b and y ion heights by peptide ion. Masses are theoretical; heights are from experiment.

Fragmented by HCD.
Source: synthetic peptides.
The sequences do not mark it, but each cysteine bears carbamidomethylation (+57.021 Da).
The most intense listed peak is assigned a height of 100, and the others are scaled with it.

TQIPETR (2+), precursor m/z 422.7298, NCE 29
	175.1190/3 <y(1)>
	230.1135/83 <b(2)>
	251.6346/7 <y(4)++>
	276.1666/21 <y(2)>
	308.1767/1 <y(5)++>
	343.1976/5 <b(3)>
	405.2092/2 <y(3)>
	502.2620/100 <y(4)>
	615.3461/47 <y(5)>
	743.4046/2 <y(6)>

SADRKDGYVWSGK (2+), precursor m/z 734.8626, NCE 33
	147.1128/26 <y(1)>
	159.0764/5 <b(2)>
	204.1343/62 <y(2)>
	291.1663/100 <y(3)>
	430.2045/10 <b(4)>
	477.2456/64 <y(4)>
	496.7434/10 <b(9)++>
	558.2994/7 <b(5)>
	589.7831/14 <b(10)++>
	598.3146/28 <y(10)++>
	633.2991/19 <b(11)++>
	655.8280/3 <y(11)++>
	661.8098/14 <b(12)++>
	673.3264/46 <b(6)>
	730.3478/6 <b(7)>
	739.3774/1 <y(6)>
	796.3988/18 <y(7)>
	893.4112/28 <b(8)>
	911.4258/6 <y(8)>
	992.4796/61 <b(9)>
	1039.5208/4 <y(9)>
	1178.5588/36 <b(10)>
	1265.5909/14 <b(11)>
	1322.6124/9 <b(12)>

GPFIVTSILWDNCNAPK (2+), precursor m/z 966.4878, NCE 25
	147.1128/5 <y(1)>
	155.0815/10 <b(2)>
	244.1656/63 <y(2)>
	302.1499/54 <b(3)>
	315.2027/13 <y(3)>
	415.2340/59 <b(4)>
	429.2456/10 <y(4)>
	514.3024/63 <b(5)>
	589.2762/9 <y(5)>
	615.3501/31 <b(6)>
	702.3821/19 <b(7)>
	703.3192/23 <y(6)>
	815.4662/21 <b(8)>
	818.3461/54 <y(7)>
	928.5502/29 <b(9)>
	1004.4254/98 <y(8)>
	1114.6295/9 <b(10)>
	1117.5095/100 <y(9)>
	1230.5936/37 <y(10)>
	1317.6256/47 <y(11)>
	1418.6732/76 <y(12)>
	1517.7417/31 <y(13)>

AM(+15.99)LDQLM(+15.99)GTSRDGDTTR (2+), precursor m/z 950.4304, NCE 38
	175.1190/41 <y(1)>
	219.0798/7 <b(2)>
	276.1666/7 <y(2)>
	377.2143/100 <y(3)>
	454.2150/4 <y(8)++>
	533.2496/6 <y(10)++>
	549.2627/89 <y(5)>
	664.2897/19 <y(6)>
	727.3386/17 <y(13)++>
	841.3941/14 <y(15)++>

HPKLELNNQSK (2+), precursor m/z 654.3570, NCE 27
	147.1128/9 <y(1)>
	234.1448/8 <y(2)>
	235.1190/64 <b(2)>
	362.2034/2 <y(3)>
	363.2139/2 <b(3)>
	473.7589/1 <b(8)++>
	476.2463/2 <y(4)>
	537.3011/8 <y(9)++>
	581.3042/4 <b(10)++>
	585.8275/100 <y(10)++>
	590.2892/5 <y(5)>
	605.3406/2 <b(5)>
	703.3734/6 <y(6)>
	718.4246/1 <b(6)>
	832.4159/9 <y(7)>
	945.5000/16 <y(8)>
	946.5105/9 <b(8)>
	1073.5950/39 <y(9)>
	1161.6011/2 <b(10)>
	1170.6477/13 <y(10)>

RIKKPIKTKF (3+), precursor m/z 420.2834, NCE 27
	166.0863/51 <y(1)>
	263.6948/65 <b(4)++>
	294.1812/8 <y(2)>
	312.2212/10 <b(5)++>
	367.2340/100 <y(6)++>
	368.7632/28 <b(6)++>
	395.2289/12 <y(3)>
	398.2874/37 <b(3)>
	431.2815/8 <y(7)++>
	432.8107/19 <b(7)++>
	483.3346/17 <b(8)++>
	523.3239/39 <y(4)>
	526.3824/85 <b(4)>
	547.3820/66 <b(9)++>
	636.4079/20 <y(5)>
	733.4607/41 <y(6)>
	736.5192/12 <b(6)>
	864.6142/10 <b(7)>

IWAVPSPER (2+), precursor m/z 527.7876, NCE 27
	175.1190/2 <y(1)>
	293.1532/2 <y(5)++>
	300.1707/33 <b(2)>
	342.6874/1 <y(6)++>
	371.2078/48 <b(3)>
	401.2143/1 <y(3)>
	470.2762/7 <b(4)>
	471.2456/2 <y(8)++>
	488.2463/1 <y(4)>
	585.2991/100 <y(5)>
	684.3675/16 <y(6)>
	755.4046/71 <y(7)>
	941.4839/5 <y(8)>

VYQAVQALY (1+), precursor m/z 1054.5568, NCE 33
	182.0812/5 <y(1)>
	263.1390/16 <b(2)>
	295.1652/7 <y(2)>
	366.2024/1 <y(3)>
	391.1976/71 <b(3)>
	462.2347/100 <b(4)>
	494.2609/4 <y(4)>
	561.3031/22 <b(5)>
	593.3293/2 <y(5)>
	689.3617/9 <b(6)>
	760.3988/20 <b(7)>
	873.4828/2 <b(8)>

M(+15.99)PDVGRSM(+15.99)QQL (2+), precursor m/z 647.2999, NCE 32
	132.1019/12 <y(1)>
	245.0954/58 <b(2)>
	260.1605/24 <y(2)>
	360.1224/27 <b(3)>
	388.2191/6 <y(3)>
	453.6940/3 <b(8)++>
	459.1908/43 <b(4)>
	517.7233/24 <b(9)++>
	573.7822/31 <y(10)++>
	581.7526/33 <b(10)++>
	672.3134/7 <b(6)>
	759.3454/7 <b(7)>
	778.3876/13 <y(6)>
	835.4091/100 <y(7)>
	906.3808/19 <b(8)>
	934.4775/57 <y(8)>
	1034.4393/30 <b(9)>
	1049.5044/62 <y(9)>
	1146.5571/48 <y(10)>
	1162.4979/4 <b(10)>

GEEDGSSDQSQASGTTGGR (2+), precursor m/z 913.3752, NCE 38
	175.1190/20 <y(1)>
	187.0713/50 <b(2)>
	289.1619/42 <y(3)>
	390.2096/31 <y(4)>
	491.2572/21 <y(5)>
	548.2787/47 <y(6)>
	635.3107/98 <y(7)>
	706.3478/100 <y(8)>
	834.4064/40 <y(9)>
	921.4385/89 <y(10)>
	1049.4971/47 <y(11)>
	1164.5239/34 <y(12)>
	1251.5560/26 <y(13)>

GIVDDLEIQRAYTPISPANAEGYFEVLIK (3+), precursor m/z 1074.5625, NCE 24
	147.1128/5 <y(1)>
	171.1128/6 <b(2)>
	260.1969/4 <y(2)>
	270.1812/5 <b(3)>
	373.2809/6 <y(3)>
	385.2082/2 <b(4)>
	472.3493/3 <y(4)>
	500.2351/4 <b(5)>
	570.3064/8 <b(10)++>
	605.8250/13 <b(11)++>
	613.3192/6 <b(6)>
	687.3566/8 <b(12)++>
	725.8824/61 <y(13)++>
	737.8804/25 <b(13)++>
	742.3618/8 <b(7)>
	748.4603/5 <y(6)>
	769.3985/36 <y(14)++>
	786.4069/11 <b(14)++>
	842.9489/8 <b(15)++>
	855.4458/9 <b(8)>
	874.4669/100 <y(16)++>
	886.4649/18 <b(16)++>
	911.5237/3 <y(7)>
	924.9907/28 <y(17)++>
	968.5452/16 <y(8)>
	970.5098/6 <b(18)++>
	983.5044/5 <b(9)>
	1006.5224/4 <y(18)++>
	1027.5312/3 <b(19)++>
	1097.5878/19 <y(9)>
	1120.0916/7 <y(20)++>
	1139.6055/9 <b(10)>
	1168.6249/13 <y(10)>
	1184.1208/7 <y(21)++>
	1210.6426/14 <b(11)>
	1240.6628/7 <y(22)++>
	1282.6677/12 <y(11)>
	1305.1841/9 <y(23)++>
	1373.7059/26 <b(12)>
	1419.2396/4 <y(25)++>
	1450.7577/44 <y(13)>
	1474.7537/61 <b(13)>
	1476.7531/12 <y(26)++>
	1537.7897/20 <y(14)>
	1684.8905/12 <b(15)>
	1747.9265/10 <y(16)>
	1771.9225/9 <b(16)>

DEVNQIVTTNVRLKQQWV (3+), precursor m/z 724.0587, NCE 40
	118.0863/6 <y(1)>
	245.0768/100 <b(2)>
	304.1656/11 <y(2)>
	344.1452/11 <b(3)>
	458.1881/4 <b(4)>
	586.2467/5 <b(5)>
	686.8884/4 <y(11)++>
	736.4226/4 <y(12)++>
	957.5629/7 <y(7)>
	1056.6312/2 <y(8)>
	1170.6742/6 <y(9)>
	1271.7219/6 <y(10)>
	1372.7695/14 <y(11)>

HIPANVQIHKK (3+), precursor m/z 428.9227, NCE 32
	147.1128/24 <y(1)>
	251.1503/100 <b(2)>
	267.1452/4 <b(5)++>
	275.2078/16 <y(2)>
	316.6794/5 <b(6)++>
	327.2083/3 <y(5)++>
	348.2030/5 <b(3)>
	376.7425/6 <y(6)++>
	412.2667/26 <y(3)>
	419.2401/23 <b(4)>
	433.7640/6 <y(7)++>
	469.2825/5 <y(8)++>
	517.8089/79 <y(9)++>
	525.3508/25 <y(4)>
	533.2831/54 <b(5)>
	574.3510/8 <y(10)++>
	632.3515/8 <b(6)>
	653.4093/22 <y(5)>
	752.4777/7 <y(6)>
	760.4100/9 <b(7)>
	866.5207/10 <y(7)>
	937.5578/6 <y(8)>

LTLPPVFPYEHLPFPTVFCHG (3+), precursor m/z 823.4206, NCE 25
	215.1390/15 <b(2)>
	409.1867/3 <y(7)++>
	425.2758/2 <b(4)>
	531.2473/16 <y(9)++>
	587.7893/4 <y(10)++>
	656.3188/2 <y(11)++>
	817.3661/22 <y(7)>
	850.8981/10 <y(14)++>
	924.4323/10 <y(15)++>
	1022.4929/54 <y(17)++>
	1061.4873/44 <y(9)>
	1071.0193/100 <y(18)++>
	1127.5613/8 <y(19)++>
	1128.5818/4 <b(19)++>